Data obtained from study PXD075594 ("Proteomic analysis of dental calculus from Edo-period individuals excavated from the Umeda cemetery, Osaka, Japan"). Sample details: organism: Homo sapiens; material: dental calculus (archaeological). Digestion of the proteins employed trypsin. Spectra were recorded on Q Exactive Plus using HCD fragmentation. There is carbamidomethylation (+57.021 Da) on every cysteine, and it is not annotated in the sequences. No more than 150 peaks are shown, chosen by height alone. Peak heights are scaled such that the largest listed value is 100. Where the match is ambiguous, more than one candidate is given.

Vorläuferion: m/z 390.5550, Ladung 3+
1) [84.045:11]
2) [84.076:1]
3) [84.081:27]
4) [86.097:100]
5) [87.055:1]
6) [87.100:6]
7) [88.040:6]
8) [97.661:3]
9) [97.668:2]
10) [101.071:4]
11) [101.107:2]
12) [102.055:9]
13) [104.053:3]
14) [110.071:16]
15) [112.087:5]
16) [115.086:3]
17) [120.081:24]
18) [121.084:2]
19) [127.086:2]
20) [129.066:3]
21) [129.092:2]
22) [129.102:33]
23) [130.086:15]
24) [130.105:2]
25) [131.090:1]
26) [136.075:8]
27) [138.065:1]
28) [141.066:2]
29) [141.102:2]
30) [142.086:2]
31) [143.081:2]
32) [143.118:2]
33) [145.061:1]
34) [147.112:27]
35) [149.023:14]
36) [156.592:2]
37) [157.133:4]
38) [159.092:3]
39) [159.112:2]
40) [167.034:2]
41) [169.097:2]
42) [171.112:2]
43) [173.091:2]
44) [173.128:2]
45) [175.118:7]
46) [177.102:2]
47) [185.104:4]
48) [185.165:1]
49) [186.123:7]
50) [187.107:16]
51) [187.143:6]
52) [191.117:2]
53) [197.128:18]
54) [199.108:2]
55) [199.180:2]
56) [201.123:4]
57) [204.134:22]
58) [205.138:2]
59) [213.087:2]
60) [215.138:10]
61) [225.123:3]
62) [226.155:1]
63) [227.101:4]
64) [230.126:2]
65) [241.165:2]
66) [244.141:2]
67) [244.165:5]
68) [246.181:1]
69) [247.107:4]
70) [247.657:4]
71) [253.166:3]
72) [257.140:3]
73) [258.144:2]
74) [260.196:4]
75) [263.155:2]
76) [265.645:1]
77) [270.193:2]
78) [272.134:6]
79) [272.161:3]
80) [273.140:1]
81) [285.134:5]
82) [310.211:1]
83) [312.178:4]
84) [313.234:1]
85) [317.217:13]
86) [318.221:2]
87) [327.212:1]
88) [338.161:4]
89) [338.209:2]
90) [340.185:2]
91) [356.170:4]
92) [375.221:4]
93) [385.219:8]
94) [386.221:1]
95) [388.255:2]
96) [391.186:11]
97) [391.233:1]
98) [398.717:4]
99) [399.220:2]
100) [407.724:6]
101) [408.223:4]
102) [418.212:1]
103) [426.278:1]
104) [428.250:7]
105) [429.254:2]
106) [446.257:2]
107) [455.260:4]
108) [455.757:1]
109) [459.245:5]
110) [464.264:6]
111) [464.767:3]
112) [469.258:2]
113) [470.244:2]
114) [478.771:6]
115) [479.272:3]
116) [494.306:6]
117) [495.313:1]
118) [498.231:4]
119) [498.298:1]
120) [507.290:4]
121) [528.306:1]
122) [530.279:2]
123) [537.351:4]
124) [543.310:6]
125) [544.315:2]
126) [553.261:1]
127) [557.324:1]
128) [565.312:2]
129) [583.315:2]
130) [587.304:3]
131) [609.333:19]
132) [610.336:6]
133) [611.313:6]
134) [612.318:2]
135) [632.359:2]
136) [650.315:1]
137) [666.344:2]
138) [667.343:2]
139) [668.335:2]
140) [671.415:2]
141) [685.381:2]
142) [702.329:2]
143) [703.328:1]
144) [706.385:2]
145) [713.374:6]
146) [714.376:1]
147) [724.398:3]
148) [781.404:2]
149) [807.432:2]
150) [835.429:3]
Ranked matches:
1. ELLRDPELGK: 0.99
Calculated mass: 1168.6452 Da | Mass error: -1.7 ppm | Backbone bonds with an ion: 7 of 9 | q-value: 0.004
Peak labels: 86.097 = L/I immonium; 129.102 = y1-H2O; 147.112 = y1; 84.081 = K-NH3 immonium; 204.134 = y2; 609.333 = b5-H2O; 187.107 = y2-NH3; 130.086 = y1-NH3; 317.217 = y3; 84.045 = E-H2O immonium; 215.138 = a2; 102.055 = a1; 385.219 = internal-LRD; 428.250 = y4-H2O; 186.123 = y2-H2O; 494.306 = b4-H2O; 543.310 = y5; 610.336 = b5-H2O isotope; 407.724 = y7(2+); 88.040 = D immonium; 272.134 = internal-RD; 87.100 = L/I immonium isotope; 464.264 = y8(2+); 112.087 = R-NH3 immonium; 398.717 = y7-H2O(2+); 247.657 = b4-H2O(2+); 227.101 = internal-PE; 498.231 = internal-RDPE; 408.223 = y7(2+) isotope; 455.260 = y8-H2O(2+); 272.161 = y5(2+); 464.767 = y8(2+) isotope; 724.398 = b6; 225.123 = b2-H2O; 835.429 = b7-H2O; 130.105 = y1-H2O isotope; 199.108 = internal-PE-CO; 399.220 = y7-H2O(2+) isotope; 318.221 = y3 isotope; 143.118 = internal-LG-CO; 205.138 = y2 isotope; 544.315 = y5 isotope; 706.385 = b6-H2O; 263.155 = y5-H2O(2+); 270.193 = internal-LR; 159.112 = y3(2+); 338.209 = b3-H2O; 446.257 = y4; 429.254 = y4-H2O isotope; 101.107 = K immonium; 171.112 = internal-LG; 213.087 = internal-DP; 244.141 = internal-RD-CO; 340.185 = internal-PEL; 495.313 = b4-H2O isotope; 131.090 = y1-NH3 isotope; 498.298 = internal-LLRD; 273.140 = internal-RD isotope; 418.212 = b7-H2O(2+); 386.221 = internal-LRD isotope